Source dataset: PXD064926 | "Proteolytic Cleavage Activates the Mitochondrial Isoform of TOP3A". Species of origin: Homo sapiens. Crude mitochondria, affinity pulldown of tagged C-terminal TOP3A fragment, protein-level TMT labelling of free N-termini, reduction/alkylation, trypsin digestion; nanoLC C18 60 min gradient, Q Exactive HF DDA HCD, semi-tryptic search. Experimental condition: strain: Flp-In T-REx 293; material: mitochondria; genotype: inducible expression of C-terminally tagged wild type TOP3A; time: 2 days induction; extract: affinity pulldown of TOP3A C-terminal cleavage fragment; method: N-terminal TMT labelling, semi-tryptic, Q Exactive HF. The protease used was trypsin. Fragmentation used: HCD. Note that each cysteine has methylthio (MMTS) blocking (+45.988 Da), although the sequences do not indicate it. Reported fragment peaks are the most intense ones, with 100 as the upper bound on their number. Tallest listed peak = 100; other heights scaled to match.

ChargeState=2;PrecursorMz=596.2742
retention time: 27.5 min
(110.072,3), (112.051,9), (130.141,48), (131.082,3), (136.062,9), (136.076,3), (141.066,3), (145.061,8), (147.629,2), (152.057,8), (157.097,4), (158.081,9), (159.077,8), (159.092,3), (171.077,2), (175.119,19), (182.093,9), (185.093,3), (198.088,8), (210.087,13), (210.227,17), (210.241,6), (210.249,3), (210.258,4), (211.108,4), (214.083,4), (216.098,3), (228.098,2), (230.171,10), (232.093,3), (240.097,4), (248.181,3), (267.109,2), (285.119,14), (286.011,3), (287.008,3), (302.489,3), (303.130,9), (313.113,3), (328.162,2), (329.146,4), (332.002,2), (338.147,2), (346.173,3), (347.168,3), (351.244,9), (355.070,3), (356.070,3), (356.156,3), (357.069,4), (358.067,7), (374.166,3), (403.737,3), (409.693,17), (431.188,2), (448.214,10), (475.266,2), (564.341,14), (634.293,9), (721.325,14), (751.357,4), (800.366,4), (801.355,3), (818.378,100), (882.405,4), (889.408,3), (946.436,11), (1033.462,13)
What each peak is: y1 = 175.12, y3 = 347.17, y4 = 448.21, y5 = 634.29, y6 = 721.33, y7 = 818.38, y7++ = 409.69, y8 = 889.41, y9 = 946.44, y10 = 1033.46, b2 = 159.08, b4 = 303.13, b5 = 374.17, y4-NH3 = 431.19, y7-H2O = 800.37, y7-NH3 = 801.36, b2-H2O = 141.07, b3-H2O = 228.10, b4-H2O = 285.12, b5-H2O = 356.16, a2 = 131.08, a5 = 346.17, int(SG) = 145.06, int(PS-CO) = 157.10, int(PS) = 185.09, int(SGA-H2O) = 198.09, int(SGA) = 216.10, imm(W) = 159.09
Best match: GTSGAPSWTGDR
Confidence: 99%
Chemical formula: C49H74N16O19
Calculated monoisotopic mass: 1190.5316 Da
Explained intensity: 53%
Bond coverage: 9 of 11
Measured neutral mass: 1190.534 Da
Order taken from the database: G1-T2, G10-D11